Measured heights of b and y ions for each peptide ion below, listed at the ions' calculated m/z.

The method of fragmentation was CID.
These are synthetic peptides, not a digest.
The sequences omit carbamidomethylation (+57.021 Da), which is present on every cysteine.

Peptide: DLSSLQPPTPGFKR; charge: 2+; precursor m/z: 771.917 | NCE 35
> 229.118 = 1 b2
> 303.214 = 1 y2
> 316.150 = 1 b3
> 401.732 = 1 y7^2+
> 403.182 = 1 b4
> 450.259 = 3 y8^2+
> 450.282 = 3 y3
> 507.304 = 1 y4
> 514.288 = 1 y9^2+
> 516.266 = 7 b5
> 570.830 = 1 y10^2+
> 604.357 = 9 y5
> 614.346 = 2 y11^2+
> 644.325 = 6 b6
> 657.862 = 5 y12^2+
> 684.862 = 1 b13^2+
> 705.404 = 2 y6
> 714.404 = 11 y13^2+
> 741.378 = 1 b7
> 802.457 = 5 y7
> 838.430 = 1 b8
> 899.510 = 100 y8
> 939.478 = 3 b9
> 1027.568 = 11 y9
> 1036.531 = 1 b10
> 1093.552 = 1 b11
> 1140.652 = 1 y10
> 1227.684 = 1 y11
> 1240.621 = 1 b12
> 1314.716 = 1 y12
> 1368.716 = 1 b13

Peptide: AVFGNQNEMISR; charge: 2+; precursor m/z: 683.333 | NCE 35
> 262.151 = 8 y2
> 318.181 = 1 b3
> 375.184 = 8 y6^2+
> 375.203 = 8 b4
> 375.235 = 8 y3
> 439.213 = 1 y7^2+
> 489.246 = 2 b5
> 496.235 = 2 y8^2+
> 506.276 = 8 y4
> 524.746 = 1 y9^2+
> 598.280 = 100 y10^2+
> 617.304 = 4 b6
> 635.318 = 6 y5
> 647.814 = 3 y11^2+
> 731.347 = 2 b7
> 749.361 = 11 y6
> 860.390 = 4 b8
> 877.420 = 7 y7
> 991.430 = 9 b9
> 991.463 = 9 y8
> 1048.484 = 15 y9
> 1104.514 = 9 b10
> 1191.546 = 2 b11
> 1195.552 = 6 y10

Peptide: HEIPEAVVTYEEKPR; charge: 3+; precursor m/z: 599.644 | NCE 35
> 175.119 = 1 y1
> 239.126 = 3 b4^2+
> 265.158 = 5 y4^2+
> 267.109 = 21 b2
> 272.172 = 16 y2
> 303.648 = 1 b5^2+
> 329.680 = 1 y5^2+
> 339.166 = 10 b6^2+
> 380.193 = 16 b3
> 388.701 = 12 b7^2+
> 400.267 = 20 y3
> 411.211 = 16 y6^2+
> 438.235 = 11 b8^2+
> 461.735 = 32 y7^2+
> 477.246 = 1 b4
> 488.759 = 13 b9^2+
> 511.269 = 24 y8^2+
> 529.309 = 27 y4
> 570.290 = 1 b10^2+
> 606.288 = 6 b5
> 634.812 = 2 b11^2+
> 658.352 = 40 y5
> 677.325 = 41 b6
> 699.333 = 1 b12^2+
> 709.370 = 100 y12^2+
> 763.380 = 1 b13^2+
> 765.912 = 95 y13^2+
> 776.394 = 58 b7
> 811.907 = 1 b14^2+
> 821.415 = 50 y6
> 830.433 = 50 y14^2+
> 875.462 = 24 b8
> 922.463 = 49 y7
> 976.510 = 7 b9
> 1021.531 = 17 y8
> 1120.600 = 2 y9
> 1139.573 = 2 b10
> 1191.637 = 1 y10
> 1268.616 = 3 b11
> 1320.679 = 1 y11
> 1397.658 = 3 b12
> 1417.732 = 1 y12
> 1525.753 = 1 b13

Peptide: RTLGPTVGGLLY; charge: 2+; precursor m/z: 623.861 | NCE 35
> 182.081 = 2 y1
> 258.156 = 1 b2
> 295.165 = 18 y2
> 363.219 = 1 b7^2+
> 371.240 = 5 b3
> 391.730 = 1 b8^2+
> 408.249 = 1 y3
> 420.240 = 2 b9^2+
> 428.262 = 4 b4
> 465.271 = 1 y4
> 476.782 = 41 b10^2+
> 522.292 = 11 y5
> 525.314 = 14 b5
> 533.324 = 100 b11^2+
> 626.362 = 1 b6
> 722.408 = 1 y7
> 725.430 = 33 b7
> 782.452 = 4 b8
> 819.461 = 3 y8
> 839.473 = 9 b9
> 876.483 = 4 y9
> 952.557 = 56 b10
> 989.567 = 2 y10
> 1065.641 = 10 b11
> 1090.614 = 1 y11

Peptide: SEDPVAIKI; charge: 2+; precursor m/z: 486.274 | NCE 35
> 217.082 = 18 b2
> 222.663 = 1 y4^2+
> 260.197 = 87 y2
> 272.197 = 1 y5^2+
> 320.723 = 1 y6^2+
> 332.109 = 17 b3
> 373.281 = 6 y3
> 378.237 = 7 y7^2+
> 420.727 = 79 b8^2+
> 429.162 = 1 b4
> 444.318 = 7 y4
> 528.230 = 4 b5
> 543.386 = 1 y5
> 599.267 = 6 b6
> 640.439 = 25 y6
> 712.351 = 100 b7
> 755.466 = 41 y7
> 840.446 = 33 b8

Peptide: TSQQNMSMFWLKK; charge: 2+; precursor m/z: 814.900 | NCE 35
> 275.208 = 25 y2
> 317.146 = 6 b3
> 388.292 = 30 y3
> 445.204 = 17 b4
> 470.260 = 8 y7^2+
> 535.780 = 7 y8^2+
> 559.247 = 14 b5
> 574.371 = 83 y4
> 592.801 = 9 y9^2+
> 656.831 = 17 y10^2+
> 690.288 = 25 b6
> 720.860 = 43 y11^2+
> 721.440 = 89 y5
> 741.847 = 33 b12^2+
> 764.376 = 79 y12^2+
> 777.320 = 20 b7
> 852.480 = 41 y6
> 908.360 = 12 b8
> 939.512 = 100 y7
> 1055.428 = 17 b9
> 1070.553 = 47 y8
> 1184.595 = 90 y9
> 1241.508 = 16 b10
> 1312.654 = 41 y10
> 1354.592 = 30 b11
> 1440.713 = 3 y11
> 1482.687 = 7 b12

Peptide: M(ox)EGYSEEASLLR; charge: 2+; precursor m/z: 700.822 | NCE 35
> 277.085 = 20 b2
> 288.203 = 10 y2
> 334.107 = 18 b3
> 344.703 = 1 y6^2+
> 401.287 = 10 y3
> 409.224 = 1 y7^2+
> 488.319 = 31 y4
> 497.170 = 21 b4
> 534.272 = 3 y9^2+
> 559.356 = 28 y5
> 562.783 = 2 y10^2+
> 584.202 = 8 b5
> 627.304 = 1 y11^2+
> 688.399 = 32 y6
> 713.245 = 2 b6
> 817.441 = 29 y7
> 842.287 = 8 b7
> 904.473 = 100 y8
> 913.324 = 9 b8
> 1000.356 = 4 b9
> 1067.537 = 35 y9
> 1113.440 = 6 b10
> 1124.558 = 57 y10
> 1226.525 = 8 b11
> 1253.601 = 4 y11

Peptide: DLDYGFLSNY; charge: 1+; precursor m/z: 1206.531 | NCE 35
> 344.145 = 1 b3
> 496.240 = 7 y4
> 564.230 = 3 b5
> 643.309 = 17 y5
> 700.330 = 18 y6
> 711.298 = 51 b6
> 824.383 = 100 b7
> 863.393 = 28 y7
> 911.415 = 71 b8
> 978.420 = 17 y8
> 1025.457 = 75 b9
> 1091.504 = 1 y9